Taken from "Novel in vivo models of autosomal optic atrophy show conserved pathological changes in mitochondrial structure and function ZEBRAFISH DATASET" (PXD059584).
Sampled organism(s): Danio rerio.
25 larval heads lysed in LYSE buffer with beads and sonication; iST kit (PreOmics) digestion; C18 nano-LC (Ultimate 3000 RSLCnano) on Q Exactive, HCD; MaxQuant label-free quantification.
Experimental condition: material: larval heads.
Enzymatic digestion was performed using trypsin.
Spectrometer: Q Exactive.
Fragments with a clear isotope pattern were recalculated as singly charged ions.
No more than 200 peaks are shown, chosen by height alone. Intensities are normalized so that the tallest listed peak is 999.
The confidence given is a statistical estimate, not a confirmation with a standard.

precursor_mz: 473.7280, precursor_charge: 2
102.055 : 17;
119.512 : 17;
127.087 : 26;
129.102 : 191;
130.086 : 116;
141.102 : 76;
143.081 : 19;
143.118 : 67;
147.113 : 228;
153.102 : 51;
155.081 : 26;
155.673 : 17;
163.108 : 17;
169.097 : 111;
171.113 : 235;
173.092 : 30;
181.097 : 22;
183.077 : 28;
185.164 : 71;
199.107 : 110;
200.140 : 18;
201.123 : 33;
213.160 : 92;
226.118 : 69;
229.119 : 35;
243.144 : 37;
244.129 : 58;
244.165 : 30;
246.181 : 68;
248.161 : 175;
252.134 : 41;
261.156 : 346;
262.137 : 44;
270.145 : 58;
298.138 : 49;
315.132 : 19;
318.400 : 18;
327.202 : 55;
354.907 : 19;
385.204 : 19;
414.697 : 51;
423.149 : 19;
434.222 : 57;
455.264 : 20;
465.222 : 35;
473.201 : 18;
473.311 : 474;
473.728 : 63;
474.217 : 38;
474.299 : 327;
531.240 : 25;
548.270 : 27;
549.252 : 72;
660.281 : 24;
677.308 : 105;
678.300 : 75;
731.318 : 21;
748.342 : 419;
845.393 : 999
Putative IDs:
1) TPAENGETK - high, 99%
Calculated mass: 945.4403 Da | Cleavages seen: 7 of 8 | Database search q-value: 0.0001 | Source protein: Non-histone chromosomal protein HMG-14A-like (hmgn1a, A0A0R4IWN8) | Protein's organism: Danio rerio | Precursor neutral mass: 945.441 Da
Fragment matches: 147.113 (y1 +K), 248.161 (y2 +T), 434.222 (y4 +GE), 548.270 (y5 +N), 677.308 (y6 +E), 748.342 (y7 +A), 845.393 (y8 +P), 199.107 (b2 +TP), 270.145 (b3 +A), 129.102 (y1-H2O), 130.086 (y1-NH3), 531.240 (y5-NH3), 660.281 (y6-NH3), 731.318 (y7-NH3), 414.697 (y8-NH3^2), 181.097 (b2-H2O), 252.134 (b3-H2O), 171.113 (a2), 465.222 (precursor-NH3^2), 473.728 (precursor^2), 141.102 (int PA-CO), 169.097 (int PA), 298.138 (int PAE), 102.055 (Imm-E)